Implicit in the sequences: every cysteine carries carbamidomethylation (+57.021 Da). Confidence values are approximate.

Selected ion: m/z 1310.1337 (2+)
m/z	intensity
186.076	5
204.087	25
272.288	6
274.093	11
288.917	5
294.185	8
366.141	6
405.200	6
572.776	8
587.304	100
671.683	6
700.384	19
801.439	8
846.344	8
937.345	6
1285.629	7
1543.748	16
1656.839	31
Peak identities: 587.304 y5, 700.384 y6 +L, 801.439 y7 +T, 1543.748 y13, 1656.839 y14 +I, 846.344 b7-H2O
Peptide: ETAFDNWVIEEANWLTLPEDVK, low, 60%

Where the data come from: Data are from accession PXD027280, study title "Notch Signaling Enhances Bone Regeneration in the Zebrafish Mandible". Organism: Danio rerio. The sample: material: regenerating mandible tissue. The protein sample was treated with trypsin for digestion. What were the spectra measured on? Q Exactive HF. These are deconvoluted peaks, so an ion of higher charge, the precursor included, can appear at its 1+ m/z.